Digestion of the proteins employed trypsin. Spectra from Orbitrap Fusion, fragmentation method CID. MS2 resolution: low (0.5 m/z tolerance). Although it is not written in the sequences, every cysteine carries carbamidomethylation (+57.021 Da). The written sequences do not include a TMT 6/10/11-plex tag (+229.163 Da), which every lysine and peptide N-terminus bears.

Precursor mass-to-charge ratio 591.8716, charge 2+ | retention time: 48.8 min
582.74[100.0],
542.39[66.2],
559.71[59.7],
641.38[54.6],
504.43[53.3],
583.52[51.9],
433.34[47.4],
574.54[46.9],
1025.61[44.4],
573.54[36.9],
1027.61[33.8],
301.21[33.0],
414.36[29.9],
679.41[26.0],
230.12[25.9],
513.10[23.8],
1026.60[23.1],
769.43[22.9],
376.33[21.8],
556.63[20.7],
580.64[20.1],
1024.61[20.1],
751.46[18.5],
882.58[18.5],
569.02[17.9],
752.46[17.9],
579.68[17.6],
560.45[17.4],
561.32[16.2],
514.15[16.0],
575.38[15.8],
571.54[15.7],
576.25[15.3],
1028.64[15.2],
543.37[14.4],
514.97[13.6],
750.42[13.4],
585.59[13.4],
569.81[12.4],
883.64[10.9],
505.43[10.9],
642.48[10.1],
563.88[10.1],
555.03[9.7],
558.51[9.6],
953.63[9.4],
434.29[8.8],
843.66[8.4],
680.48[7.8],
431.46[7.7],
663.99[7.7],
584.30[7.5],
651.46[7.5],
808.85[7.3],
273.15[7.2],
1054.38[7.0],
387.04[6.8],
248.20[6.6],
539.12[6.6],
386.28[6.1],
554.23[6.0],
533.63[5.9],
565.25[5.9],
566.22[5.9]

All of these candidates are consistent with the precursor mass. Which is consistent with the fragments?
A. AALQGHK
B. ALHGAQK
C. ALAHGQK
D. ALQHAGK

D fits best. Match counts for b and y ions: 4 for A, 8 for B, 8 for C and 11 for D.

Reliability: confident
Peak annotations: 376.33 y1, 433.34 y2, 504.43 y3, 641.38 y4, 769.43 y5, 882.58 y6, 301.21 b1, 414.36 b2, 542.39 b3, 679.41 b4, 750.42 b5, 273.15 a1, 386.28 a2, 651.46 a4, 582.74 precursor-18^2+, 434.29 y2 iso1, 505.43 y3 iso1, 543.37 b3 iso1, 642.48 y4 iso1, 680.48 b4 iso1, 883.64 y6 iso1